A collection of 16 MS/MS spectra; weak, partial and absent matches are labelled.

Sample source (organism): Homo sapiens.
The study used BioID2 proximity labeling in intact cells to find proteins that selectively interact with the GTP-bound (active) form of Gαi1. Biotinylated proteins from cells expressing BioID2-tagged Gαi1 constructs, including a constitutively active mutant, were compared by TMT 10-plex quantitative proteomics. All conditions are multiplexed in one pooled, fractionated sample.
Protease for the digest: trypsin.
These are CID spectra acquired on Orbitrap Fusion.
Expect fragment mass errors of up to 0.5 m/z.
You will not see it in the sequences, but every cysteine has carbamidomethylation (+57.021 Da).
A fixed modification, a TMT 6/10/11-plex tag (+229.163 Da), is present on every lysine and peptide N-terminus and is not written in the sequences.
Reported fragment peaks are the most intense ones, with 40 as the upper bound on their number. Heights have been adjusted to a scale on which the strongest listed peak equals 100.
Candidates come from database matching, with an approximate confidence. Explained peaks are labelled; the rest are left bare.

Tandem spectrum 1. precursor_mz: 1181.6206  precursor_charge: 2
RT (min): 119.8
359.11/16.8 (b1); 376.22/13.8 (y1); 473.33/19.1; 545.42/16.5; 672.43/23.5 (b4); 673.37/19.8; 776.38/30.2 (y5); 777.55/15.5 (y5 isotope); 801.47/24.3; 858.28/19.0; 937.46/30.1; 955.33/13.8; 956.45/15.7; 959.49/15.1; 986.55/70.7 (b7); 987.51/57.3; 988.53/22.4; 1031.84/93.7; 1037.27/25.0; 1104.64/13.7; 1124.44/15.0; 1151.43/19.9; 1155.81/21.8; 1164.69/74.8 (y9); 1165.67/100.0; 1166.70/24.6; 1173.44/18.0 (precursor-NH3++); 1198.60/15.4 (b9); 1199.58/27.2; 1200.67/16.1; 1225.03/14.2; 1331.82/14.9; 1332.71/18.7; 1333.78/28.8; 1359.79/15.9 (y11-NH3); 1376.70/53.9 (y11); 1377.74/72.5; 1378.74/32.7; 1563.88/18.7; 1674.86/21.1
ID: ELAEQGEPDSSTLSLAEK, 0.90
Formula: C95[13C]8H170N22[15N]2O38; Protein: Supervillin (SVIL, O95425); Residues: 801-818

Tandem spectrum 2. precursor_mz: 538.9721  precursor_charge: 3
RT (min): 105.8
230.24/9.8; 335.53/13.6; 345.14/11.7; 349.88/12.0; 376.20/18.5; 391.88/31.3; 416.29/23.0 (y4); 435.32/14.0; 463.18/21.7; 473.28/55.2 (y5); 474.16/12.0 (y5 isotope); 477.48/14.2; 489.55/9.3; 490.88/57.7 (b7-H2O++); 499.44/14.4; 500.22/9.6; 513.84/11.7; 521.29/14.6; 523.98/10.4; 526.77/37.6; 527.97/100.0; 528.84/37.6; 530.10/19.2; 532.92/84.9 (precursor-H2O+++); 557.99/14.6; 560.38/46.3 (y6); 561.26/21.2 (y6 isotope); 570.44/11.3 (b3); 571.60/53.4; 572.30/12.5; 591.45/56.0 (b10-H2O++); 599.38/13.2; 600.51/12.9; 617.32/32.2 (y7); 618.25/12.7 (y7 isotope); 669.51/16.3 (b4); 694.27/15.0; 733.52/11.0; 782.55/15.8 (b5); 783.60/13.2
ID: VQIVLSEGSGPSGR, 0.99
Formula: C66[13C]4H120N19[15N]O23; Protein: Sushi domain-containing protein 6 (SUSD6, Q92537); Residues: 196-209

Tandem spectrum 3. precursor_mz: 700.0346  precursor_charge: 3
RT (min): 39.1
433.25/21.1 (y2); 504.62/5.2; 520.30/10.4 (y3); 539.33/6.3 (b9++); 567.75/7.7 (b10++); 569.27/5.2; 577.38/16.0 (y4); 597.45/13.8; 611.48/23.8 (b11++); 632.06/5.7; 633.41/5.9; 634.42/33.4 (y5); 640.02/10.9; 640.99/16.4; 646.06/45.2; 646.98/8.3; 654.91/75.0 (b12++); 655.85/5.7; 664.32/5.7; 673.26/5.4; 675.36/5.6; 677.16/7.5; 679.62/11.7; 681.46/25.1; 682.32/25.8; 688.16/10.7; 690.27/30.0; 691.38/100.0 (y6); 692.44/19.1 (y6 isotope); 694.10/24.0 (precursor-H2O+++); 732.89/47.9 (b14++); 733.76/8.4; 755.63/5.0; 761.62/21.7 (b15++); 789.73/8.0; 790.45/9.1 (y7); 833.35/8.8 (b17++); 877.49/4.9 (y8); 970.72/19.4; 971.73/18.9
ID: RTNSTGGSSGSSVGGGSGK, 0.99
Formula: C77[13C]8H146N26[15N]2O33; Protein: ELKS/Rab6-interacting/CAST family member 1 (ERC1, Q8IUD2); Residues: 34-52

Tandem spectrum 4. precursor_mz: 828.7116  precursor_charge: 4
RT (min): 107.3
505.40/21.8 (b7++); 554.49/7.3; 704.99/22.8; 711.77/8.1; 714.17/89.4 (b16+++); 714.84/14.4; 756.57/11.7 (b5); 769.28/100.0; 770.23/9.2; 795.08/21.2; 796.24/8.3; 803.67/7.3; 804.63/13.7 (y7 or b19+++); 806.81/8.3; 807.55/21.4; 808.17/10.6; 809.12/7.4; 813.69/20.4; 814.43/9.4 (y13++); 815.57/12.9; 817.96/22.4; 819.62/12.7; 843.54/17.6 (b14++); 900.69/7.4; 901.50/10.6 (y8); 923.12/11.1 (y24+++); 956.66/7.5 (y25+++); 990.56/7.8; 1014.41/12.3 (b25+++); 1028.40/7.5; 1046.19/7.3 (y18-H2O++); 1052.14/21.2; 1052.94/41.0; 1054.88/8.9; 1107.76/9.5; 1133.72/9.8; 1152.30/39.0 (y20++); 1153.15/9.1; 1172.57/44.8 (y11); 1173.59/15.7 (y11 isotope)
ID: NTTPLPRPPPGLTNPKPSSPWSSTAPR, 0.90
Formula: C143[13C]8H241N39[15N]2O42; Protein: Trinucleotide repeat-containing gene 6B protein (TNRC6B, Q9UPQ9); Residues: 1594-1620

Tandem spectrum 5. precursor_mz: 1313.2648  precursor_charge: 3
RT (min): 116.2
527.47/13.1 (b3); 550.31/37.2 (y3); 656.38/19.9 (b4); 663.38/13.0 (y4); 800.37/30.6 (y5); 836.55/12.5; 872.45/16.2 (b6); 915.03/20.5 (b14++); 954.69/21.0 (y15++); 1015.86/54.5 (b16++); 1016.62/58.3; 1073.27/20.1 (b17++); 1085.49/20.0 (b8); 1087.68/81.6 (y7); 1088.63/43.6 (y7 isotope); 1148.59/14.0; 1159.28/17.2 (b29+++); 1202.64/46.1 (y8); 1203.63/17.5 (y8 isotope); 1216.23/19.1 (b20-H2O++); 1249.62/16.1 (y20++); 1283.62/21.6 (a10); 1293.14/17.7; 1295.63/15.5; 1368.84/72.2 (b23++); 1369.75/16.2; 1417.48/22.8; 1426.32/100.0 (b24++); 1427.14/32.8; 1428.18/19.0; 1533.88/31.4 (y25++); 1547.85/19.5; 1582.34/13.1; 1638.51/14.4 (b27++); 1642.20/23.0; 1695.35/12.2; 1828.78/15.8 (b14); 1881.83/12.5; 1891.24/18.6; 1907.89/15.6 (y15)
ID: IALESEGRPEEQMESDNCSGGDDDWTHLSSK, 0.90
Formula: C156[13C]8H255N43[15N]2O63S2; Protein: Sequestosome-1 (SQSTM1, Q13501); Residues: 314-344

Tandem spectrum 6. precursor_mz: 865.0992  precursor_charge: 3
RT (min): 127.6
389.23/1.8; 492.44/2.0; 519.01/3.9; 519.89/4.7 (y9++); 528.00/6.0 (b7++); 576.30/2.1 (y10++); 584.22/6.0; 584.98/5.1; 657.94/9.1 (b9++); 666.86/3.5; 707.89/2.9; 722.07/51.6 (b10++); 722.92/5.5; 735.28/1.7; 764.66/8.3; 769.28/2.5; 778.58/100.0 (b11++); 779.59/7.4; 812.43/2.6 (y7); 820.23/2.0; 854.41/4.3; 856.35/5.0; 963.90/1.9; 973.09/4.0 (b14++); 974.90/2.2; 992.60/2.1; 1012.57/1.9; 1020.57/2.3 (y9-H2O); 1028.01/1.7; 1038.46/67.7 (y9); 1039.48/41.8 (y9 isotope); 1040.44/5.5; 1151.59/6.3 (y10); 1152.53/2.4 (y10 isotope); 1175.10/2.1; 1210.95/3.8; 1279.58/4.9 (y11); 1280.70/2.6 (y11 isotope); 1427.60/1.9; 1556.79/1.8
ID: QWHSQSALFQIPEYSMGQAR, 0.90
Formula: C113[13C]4H174N31[15N]O33S; Protein: Dynamin-binding protein (DNMBP, Q6XZF7); Residues: 132-151

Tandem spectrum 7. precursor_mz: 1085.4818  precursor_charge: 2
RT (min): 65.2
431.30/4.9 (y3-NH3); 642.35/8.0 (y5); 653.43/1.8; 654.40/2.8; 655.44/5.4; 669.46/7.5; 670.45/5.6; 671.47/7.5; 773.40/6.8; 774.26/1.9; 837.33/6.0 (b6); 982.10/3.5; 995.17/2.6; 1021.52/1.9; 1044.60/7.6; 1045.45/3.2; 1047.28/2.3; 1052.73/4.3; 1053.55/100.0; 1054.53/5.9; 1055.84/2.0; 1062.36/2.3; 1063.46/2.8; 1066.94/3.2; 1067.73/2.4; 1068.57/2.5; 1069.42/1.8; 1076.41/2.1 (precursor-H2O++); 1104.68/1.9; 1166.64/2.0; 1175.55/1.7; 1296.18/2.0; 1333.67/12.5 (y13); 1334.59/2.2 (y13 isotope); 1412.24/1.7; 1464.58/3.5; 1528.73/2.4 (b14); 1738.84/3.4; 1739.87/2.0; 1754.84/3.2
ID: GNSSM(ox)DSAAGCSGTPPICR, 0.90
Formula: C81[13C]4H141N26[15N]O33S3; Protein: Neurofibromin (NF1, P21359); Residues: 663-681

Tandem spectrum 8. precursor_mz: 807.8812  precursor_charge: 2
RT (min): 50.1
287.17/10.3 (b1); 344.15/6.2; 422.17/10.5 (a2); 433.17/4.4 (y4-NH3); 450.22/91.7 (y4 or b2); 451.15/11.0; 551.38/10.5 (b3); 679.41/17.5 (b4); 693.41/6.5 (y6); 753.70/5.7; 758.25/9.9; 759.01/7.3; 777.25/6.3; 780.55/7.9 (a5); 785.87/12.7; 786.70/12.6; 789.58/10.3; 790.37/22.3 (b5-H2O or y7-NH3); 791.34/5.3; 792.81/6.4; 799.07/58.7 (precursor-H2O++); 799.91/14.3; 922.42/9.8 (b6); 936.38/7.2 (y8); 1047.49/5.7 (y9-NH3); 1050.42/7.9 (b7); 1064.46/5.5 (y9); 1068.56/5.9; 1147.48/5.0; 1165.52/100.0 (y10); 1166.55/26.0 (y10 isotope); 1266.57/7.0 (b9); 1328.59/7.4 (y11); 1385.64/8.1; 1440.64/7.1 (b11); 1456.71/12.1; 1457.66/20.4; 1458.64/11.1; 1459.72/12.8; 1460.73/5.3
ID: GYTQENQDTSSR, 0.99
Formula: C62[13C]4H104N19[15N]O27; Protein: E3 ubiquitin-protein ligase TRIM38 (TRIM38, O00635); Residues: 317-328

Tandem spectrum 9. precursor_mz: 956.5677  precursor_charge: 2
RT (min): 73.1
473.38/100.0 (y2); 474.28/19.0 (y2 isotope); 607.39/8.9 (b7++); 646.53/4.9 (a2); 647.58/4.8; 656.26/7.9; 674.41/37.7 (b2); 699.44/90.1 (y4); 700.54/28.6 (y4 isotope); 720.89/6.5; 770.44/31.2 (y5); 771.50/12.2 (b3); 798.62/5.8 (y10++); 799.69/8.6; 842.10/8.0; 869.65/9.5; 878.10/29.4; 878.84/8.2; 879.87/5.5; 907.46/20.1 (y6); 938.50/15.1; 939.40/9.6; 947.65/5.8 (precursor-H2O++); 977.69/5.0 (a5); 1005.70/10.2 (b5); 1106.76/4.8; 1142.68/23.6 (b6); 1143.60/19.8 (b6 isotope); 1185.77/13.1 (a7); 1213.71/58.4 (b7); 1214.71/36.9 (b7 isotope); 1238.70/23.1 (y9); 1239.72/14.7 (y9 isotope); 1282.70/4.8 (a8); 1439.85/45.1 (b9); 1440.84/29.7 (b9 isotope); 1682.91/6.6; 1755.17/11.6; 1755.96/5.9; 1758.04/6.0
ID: SKPSFHAPEPK, 0.99
Formula: C80[13C]12H145N18[15N]3O22; Protein: Mitogen-activated protein kinase kinase kinase kinase 4 (MAP4K4, O95819); Residues: 547-557

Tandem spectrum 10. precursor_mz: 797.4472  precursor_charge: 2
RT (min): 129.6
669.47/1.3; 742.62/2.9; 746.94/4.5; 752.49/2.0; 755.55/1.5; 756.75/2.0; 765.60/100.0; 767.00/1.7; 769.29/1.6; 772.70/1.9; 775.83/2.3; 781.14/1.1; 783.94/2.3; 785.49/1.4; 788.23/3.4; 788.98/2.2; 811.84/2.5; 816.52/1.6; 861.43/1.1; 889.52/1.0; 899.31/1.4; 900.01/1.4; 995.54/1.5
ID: LVNIM(ox)PYELTR, 0.60

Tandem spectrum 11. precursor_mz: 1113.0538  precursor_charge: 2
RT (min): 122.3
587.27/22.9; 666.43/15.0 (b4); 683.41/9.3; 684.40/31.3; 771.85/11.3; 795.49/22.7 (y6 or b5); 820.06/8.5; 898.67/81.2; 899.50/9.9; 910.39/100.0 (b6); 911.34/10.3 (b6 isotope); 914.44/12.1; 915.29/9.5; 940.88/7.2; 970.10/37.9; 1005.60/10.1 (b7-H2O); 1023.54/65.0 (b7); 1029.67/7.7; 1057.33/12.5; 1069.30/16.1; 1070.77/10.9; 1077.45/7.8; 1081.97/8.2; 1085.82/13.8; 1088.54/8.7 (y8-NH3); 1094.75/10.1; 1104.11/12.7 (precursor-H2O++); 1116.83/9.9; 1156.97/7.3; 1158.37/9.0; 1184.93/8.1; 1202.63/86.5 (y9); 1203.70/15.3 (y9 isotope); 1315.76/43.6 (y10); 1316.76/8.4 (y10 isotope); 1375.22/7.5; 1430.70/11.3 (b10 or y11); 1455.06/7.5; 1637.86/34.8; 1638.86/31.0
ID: SYGEEDIPFYSSSTGK, 0.90
Formula: C94[13C]8H151N19[15N]2O34; Protein: Histone-lysine N-methyltransferase 2A (KMT2A, Q03164); Residues: 2639-2654

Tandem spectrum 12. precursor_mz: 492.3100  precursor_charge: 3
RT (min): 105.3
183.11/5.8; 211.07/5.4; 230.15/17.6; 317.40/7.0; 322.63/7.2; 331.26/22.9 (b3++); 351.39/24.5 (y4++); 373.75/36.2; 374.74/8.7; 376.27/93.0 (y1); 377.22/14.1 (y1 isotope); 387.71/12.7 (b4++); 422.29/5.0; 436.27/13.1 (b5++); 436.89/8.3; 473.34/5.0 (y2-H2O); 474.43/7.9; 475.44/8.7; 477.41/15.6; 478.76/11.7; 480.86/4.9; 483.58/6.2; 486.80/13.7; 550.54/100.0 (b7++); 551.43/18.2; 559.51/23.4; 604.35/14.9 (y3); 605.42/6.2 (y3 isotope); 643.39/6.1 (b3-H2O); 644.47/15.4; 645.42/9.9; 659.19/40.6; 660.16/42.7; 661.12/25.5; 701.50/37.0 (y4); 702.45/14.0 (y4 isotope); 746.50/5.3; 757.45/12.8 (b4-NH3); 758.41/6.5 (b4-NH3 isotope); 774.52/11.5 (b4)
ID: RFQLPLDK, 0.98
Formula: C63[13C]8H117N15[15N]2O16; Protein: Histone-lysine N-methyltransferase 2A (KMT2A, Q03164); Residues: 3542-3549

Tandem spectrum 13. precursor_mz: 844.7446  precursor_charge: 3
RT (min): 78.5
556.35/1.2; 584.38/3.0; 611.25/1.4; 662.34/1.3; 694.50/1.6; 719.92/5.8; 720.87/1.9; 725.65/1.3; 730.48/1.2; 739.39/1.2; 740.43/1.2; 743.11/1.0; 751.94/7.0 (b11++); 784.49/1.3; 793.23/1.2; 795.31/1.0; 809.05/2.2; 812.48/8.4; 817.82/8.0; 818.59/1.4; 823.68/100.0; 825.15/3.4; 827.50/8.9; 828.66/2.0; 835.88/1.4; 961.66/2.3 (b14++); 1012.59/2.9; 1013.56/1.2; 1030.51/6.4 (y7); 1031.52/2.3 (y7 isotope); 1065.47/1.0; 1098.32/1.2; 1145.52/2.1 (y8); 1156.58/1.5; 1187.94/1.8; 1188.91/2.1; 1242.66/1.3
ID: TQRPAM(ox)VQTEDQYQLCYR, 0.90
Formula: C104[13C]4H171N30[15N]O35S2; Protein: Receptor-type tyrosine-protein phosphatase F (PTPRF, P10586); Residues: 1876-1893

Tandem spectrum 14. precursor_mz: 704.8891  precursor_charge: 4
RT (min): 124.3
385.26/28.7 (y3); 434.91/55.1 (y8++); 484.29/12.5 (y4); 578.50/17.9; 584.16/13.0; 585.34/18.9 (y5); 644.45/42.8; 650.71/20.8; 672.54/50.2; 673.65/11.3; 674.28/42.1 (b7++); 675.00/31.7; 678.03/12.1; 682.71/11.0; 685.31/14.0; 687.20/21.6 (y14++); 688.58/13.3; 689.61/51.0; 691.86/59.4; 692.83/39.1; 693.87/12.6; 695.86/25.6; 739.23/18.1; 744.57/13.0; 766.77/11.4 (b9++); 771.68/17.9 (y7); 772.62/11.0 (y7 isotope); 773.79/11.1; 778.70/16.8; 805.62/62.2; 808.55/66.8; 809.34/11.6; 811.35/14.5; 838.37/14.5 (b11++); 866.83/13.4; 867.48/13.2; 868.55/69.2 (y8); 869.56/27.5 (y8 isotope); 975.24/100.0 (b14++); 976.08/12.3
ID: NKPYISWPSSGGSEPSVTVPLR, 0.90
Formula: C122[13C]8H204N30[15N]2O37; Protein: Serine/threonine-protein kinase MRCK beta (CDC42BPB, Q9Y5S2); Residues: 1635-1656

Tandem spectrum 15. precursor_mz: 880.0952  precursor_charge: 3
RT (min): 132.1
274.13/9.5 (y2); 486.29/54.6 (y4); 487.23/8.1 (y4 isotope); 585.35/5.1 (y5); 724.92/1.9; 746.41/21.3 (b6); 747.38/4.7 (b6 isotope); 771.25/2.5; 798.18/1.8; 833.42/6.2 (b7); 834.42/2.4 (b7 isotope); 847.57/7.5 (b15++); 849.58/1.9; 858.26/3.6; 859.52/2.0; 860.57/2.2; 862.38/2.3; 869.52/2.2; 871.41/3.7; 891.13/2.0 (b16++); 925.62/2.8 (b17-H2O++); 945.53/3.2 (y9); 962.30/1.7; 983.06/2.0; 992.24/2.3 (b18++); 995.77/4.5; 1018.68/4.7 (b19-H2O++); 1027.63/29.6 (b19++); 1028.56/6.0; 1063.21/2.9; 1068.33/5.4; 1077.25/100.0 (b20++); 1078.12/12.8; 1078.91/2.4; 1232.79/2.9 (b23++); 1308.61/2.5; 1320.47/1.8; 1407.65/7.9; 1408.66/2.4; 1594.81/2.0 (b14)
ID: GSSDAVSPDTFTAEVSSDAVPDVR, 0.90
Formula: C108[13C]4H177N28[15N]O44; Protein: Cell division cycle-associated protein 2 (CDCA2, Q69YH5); Residues: 285-308

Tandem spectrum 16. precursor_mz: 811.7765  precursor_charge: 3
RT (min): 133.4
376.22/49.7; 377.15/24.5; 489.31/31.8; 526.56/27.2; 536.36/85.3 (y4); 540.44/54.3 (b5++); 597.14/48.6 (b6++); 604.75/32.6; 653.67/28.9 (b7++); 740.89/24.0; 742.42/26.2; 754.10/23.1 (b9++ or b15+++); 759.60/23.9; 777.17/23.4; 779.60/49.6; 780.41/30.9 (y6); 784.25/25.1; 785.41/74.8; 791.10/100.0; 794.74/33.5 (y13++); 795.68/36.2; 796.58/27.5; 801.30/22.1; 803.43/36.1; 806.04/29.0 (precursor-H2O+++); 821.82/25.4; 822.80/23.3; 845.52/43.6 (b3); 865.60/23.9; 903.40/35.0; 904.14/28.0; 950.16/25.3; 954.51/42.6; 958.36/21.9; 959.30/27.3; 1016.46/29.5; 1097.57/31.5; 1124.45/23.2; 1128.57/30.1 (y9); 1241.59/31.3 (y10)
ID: KEEPHLLSNFEDFLTR, 0.90
Formula: C105[13C]8H175N25[15N]2O32; Protein: EF-hand calcium-binding domain-containing protein 4B (CRACR2A, Q9BSW2); Residues: 188-203